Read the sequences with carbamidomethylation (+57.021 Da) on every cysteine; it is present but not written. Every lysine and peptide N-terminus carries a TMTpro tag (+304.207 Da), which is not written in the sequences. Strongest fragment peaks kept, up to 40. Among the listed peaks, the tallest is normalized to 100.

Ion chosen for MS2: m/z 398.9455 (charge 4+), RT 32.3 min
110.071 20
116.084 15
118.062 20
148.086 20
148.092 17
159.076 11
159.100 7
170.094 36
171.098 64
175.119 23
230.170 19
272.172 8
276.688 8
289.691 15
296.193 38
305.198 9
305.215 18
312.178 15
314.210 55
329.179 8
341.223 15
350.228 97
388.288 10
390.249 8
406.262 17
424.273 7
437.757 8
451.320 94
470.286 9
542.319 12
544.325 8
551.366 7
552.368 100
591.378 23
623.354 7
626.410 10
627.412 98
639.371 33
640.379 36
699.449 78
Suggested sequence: EGSRPM(ox)MGDHR
Confidence: 30%
Alternative assignments: EGSRPMM(ox)GDHR (prob. 30%); other (prob. 40%)
The doubt is over which residue is modified.
Neutral mass: 1591.753 Da
Explained peaks for the first candidate:
imm. H	110.071
y1	175.119
whole tag	305.215
y2	312.178
a1	406.262

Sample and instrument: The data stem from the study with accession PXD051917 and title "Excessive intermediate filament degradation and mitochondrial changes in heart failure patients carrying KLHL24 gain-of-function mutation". The sample analysed here came from Homo sapiens. Digestion: trypsin. Instrument: Orbitrap Exploris 480, HCD.